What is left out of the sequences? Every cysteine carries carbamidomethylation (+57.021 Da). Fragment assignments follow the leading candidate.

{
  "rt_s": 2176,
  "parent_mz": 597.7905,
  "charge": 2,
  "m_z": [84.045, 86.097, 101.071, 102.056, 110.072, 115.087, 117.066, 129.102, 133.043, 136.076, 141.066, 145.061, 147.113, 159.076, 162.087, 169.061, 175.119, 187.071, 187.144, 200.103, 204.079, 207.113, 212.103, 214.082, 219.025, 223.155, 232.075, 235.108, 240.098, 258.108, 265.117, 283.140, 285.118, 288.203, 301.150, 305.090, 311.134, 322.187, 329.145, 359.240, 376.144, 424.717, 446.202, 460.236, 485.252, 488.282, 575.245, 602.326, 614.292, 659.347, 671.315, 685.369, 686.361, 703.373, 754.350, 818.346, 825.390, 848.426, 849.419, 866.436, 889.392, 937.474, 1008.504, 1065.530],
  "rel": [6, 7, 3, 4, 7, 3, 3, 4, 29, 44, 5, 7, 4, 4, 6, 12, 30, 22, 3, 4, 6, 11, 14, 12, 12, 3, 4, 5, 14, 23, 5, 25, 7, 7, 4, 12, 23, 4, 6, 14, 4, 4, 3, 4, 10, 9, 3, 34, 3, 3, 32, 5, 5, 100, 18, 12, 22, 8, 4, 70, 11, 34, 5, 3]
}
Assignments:
mz,ion
175.119,y1
288.203,y2
359.240,y3
488.282,y4
602.326,y5
703.373,y6
866.436,y7
937.474,y8
1008.504,y9
1065.530,y10
187.071,b2
258.108,b3
329.145,b4
685.369,y6-H2O
848.426,y7-H2O
424.717,y7-H2O^2
460.236,y8-H2O^2
169.061,b2-H2O
240.098,b3-H2O
311.134,b4-H2O
575.245,b6-H2O
102.056,a1
159.076,a2
301.150,a4
200.103,internal GAA
207.113,internal AY-CO
235.108,internal AY
265.117,internal YT
84.045,imm(E-H2O)
86.097,imm(L/I)
136.076,imm(Y)
Candidate: EGAAYTNEAIR - high
Molecular formula: C50H79N15O19; Error: -1.0 ppm; Share of listed intensity explained: 64%; Backbone bonds with an ion: 10 of 10; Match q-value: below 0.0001; Precursor neutral mass: 1193.566 Da

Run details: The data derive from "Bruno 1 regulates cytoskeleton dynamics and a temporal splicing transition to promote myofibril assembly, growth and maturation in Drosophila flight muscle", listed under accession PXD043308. Taxon: Drosophila melanogaster. Sample details: material: flight muscle. Cleavage enzyme: trypsin. Mass spectrometer Q Exactive HF, fragmentation HCD.